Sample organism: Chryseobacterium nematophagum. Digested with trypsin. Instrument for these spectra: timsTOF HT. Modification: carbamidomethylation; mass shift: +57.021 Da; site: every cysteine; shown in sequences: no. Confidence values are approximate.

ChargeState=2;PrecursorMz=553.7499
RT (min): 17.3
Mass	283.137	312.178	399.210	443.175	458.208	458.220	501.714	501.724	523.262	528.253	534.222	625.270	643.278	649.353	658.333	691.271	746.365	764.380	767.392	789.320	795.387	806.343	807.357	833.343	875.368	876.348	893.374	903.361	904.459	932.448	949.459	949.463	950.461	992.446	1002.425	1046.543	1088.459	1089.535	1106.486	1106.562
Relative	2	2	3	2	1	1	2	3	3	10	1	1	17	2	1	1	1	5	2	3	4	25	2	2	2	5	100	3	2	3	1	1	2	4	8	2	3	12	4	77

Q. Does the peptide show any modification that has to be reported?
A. Negative.

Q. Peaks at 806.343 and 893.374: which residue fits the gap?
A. Here the gap is 87.031, a match for serine (S) with its residue mass of 87.032.

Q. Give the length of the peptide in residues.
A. Its length is 9 residues.

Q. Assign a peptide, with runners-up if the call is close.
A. NVSYDESHR
Est. probability: 0.99
Competing matches: -

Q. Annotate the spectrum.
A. y7 = 893.374; y6 = 806.343; y5 = 643.278; y4 = 528.253; y7-NH3 = 876.348; precursor = 1106.486; y8 = 992.446; y3 = 399.210; y6-NH3 = 789.320; y7-H2O = 875.368; b3-H2O = 283.137; y2 = 312.178; y5-H2O = 625.270

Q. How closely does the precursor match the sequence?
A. The computed m/z is 553.7467; the error is therefore +5.8 ppm.

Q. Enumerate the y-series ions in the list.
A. y2, y3, y4, y5, y6, y7 and y8.

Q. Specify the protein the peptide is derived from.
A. coproporphyrinogen oxidase (D1632_01570, A0A3M7LDT3), residues 225 to 233.

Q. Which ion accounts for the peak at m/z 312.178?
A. The signal at m/z 312.178 is annotated y2: the last 2 residues (HR), charge 1+.